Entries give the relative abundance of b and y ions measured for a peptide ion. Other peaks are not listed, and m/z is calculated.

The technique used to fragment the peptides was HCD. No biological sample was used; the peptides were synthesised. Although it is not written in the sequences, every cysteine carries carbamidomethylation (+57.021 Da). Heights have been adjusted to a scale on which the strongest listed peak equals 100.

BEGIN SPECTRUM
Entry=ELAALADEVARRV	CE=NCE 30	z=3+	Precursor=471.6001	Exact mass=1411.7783
       m/z      Abund assignment
--------------------------------
   118.086          4         y1
   243.134          7         b2
   274.187          1         y2
   300.701          2       y5++
   314.171          2         b3
   365.222         20       y6++
   422.735         10       y7++
   458.254         68       y8++
   514.796         78       y9++
   550.315         72      y10++
   569.329          2         b6
   585.833        100      y11++
   642.375          7      y12++
END SPECTRUM

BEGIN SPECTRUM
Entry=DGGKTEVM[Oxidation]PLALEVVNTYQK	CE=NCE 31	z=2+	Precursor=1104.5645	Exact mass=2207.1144
       m/z      Abund assignment
--------------------------------
   275.171         19         y2
   358.172         28         b4
   438.235         27         y3
   459.220         34         b5
   539.282         30         y4
   558.274          5      b11++
   588.262         53         b6
   653.325         55         y5
   679.337         11      b13++
   687.331         62         b7
   728.871          6      b14++
   752.394         44         y6
   834.366         48         b8
   851.462         27         y7
   980.505         32         y8
  1044.503         11        b10
  1047.051          7      y19++
  1093.589         41         y9
  1115.540         15        b11
  1164.626         32        y10
  1228.624          5        b12
  1374.763        100        y12
  1521.798         15        y13
END SPECTRUM

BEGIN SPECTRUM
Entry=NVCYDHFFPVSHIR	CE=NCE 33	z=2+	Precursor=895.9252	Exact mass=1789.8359
       m/z      Abund assignment
--------------------------------
   175.119         27         y1
   214.119         19         b2
   288.203         11         y2
   374.149         25         b3
   425.262          9         y3
   512.294         17         y4
   570.309         17       y9++
   611.362          3         y5
   627.823          6      y10++
   652.240          4         b5
   708.415        100         y6
   838.904          6      y13++
   855.484         70         y7
   936.367         17         b7
  1002.552         57         y8
  1083.435         12         b8
  1139.611         39         y9
  1254.638         21        y10
  1417.701         11        y11
  1503.647          2        b12
  1577.732          8        y12
END SPECTRUM